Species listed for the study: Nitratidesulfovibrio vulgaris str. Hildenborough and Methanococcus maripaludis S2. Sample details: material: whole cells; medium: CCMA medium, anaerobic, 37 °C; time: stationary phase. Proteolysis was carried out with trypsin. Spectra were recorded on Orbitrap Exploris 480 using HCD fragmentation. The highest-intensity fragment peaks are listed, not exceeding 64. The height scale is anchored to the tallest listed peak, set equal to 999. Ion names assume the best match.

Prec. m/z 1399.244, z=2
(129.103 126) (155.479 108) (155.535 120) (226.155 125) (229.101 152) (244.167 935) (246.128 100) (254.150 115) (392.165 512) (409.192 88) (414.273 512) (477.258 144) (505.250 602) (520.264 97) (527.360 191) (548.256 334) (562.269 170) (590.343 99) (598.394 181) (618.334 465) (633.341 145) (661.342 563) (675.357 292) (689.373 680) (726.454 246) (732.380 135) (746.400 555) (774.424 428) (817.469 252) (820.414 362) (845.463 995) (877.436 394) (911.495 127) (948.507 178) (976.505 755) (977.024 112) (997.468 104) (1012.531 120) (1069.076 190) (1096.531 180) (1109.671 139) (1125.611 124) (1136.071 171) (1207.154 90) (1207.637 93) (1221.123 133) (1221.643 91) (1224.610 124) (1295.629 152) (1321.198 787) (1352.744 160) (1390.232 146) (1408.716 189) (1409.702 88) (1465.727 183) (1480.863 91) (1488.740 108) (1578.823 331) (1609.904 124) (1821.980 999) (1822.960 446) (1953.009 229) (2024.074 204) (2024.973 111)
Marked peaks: 1821.980 is y17, 845.463 is b8, 244.167 is y2, 1321.198 is y24++, 976.505 is b9, 689.373 is internal-PMYLLA, 505.250 is internal-PMYL, 661.342 is b6, 414.273 is y4, 392.165 is internal-PMY, 618.334 is internal-PMYLL, 774.424 is b7, 548.256 is b5, 817.469 is a8, 726.454 is y7, 1953.009 is y18, 2024.074 is y19, 527.360 is y5, 1069.076 is y20++, 598.394 is y6, 948.507 is a9, 1136.071 is b21++, 1352.744 is y13, 229.101 is internal-PM, 1390.232 is prec-H2O++, 1109.671 is y11, 1221.123 is b23++, 911.495 is y17++, 129.103 is a2, 226.155 is a3, 1125.611 is y21++, 1609.904 is y15, 1012.531 is y19++, 254.150 is b3, 977.024 is y18++, 520.264 is a5, 1480.863 is y14, 1207.154 is y22++
Sequences that fit:
- GVPMYLLAMPDEKNEGNLVQAIGIPK [0.99]
Backbone bonds with an ion: 18 of 25
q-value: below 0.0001
Source protein: Cytochrome d ubiquinol oxidase, subunit I (cydA, Q726A2)
Residues the ladder does not order: G1-V2, P10-D11, N14-E15, G16-V19, P25-K26